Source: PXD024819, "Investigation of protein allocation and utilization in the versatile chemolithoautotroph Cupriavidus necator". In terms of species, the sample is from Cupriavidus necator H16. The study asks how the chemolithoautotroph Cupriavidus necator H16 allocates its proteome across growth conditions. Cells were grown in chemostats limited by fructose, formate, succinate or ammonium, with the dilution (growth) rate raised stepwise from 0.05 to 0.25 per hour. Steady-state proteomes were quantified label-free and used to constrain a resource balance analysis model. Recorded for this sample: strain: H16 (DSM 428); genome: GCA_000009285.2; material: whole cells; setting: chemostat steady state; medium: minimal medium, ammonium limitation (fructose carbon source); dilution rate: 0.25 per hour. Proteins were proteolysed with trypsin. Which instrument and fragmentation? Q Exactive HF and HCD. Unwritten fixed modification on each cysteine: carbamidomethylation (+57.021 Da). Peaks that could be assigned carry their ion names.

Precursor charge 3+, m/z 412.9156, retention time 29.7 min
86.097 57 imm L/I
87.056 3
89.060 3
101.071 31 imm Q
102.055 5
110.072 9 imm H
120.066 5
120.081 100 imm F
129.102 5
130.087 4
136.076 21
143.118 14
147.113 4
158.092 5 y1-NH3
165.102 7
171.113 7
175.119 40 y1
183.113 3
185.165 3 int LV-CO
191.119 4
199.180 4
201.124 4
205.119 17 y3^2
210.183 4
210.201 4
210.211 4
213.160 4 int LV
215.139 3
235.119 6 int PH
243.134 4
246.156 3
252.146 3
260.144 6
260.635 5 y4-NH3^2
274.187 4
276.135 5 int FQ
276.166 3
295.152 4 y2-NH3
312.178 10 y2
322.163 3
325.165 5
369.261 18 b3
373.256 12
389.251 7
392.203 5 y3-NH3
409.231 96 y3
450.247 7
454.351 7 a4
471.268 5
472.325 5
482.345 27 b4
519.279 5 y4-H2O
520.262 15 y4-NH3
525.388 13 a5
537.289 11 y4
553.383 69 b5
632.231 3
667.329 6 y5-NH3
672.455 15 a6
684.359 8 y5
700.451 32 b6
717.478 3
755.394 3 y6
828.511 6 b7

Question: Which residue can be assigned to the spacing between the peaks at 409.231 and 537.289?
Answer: Gap of 128.058 observed, consistent with residue mass 128.059 for glutamine (Q).

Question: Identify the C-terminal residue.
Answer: Arginine, written R.

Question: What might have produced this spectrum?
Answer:
1. RLVLAFQPHR (99%)

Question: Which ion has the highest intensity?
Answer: Ion imm F is the peak at m/z 120.081: the immonium ion of phenylalanine.

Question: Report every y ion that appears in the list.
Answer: y1, y2, y3, y4, y5 and y6.

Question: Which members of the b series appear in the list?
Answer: b3, b4, b5, b6 and b7.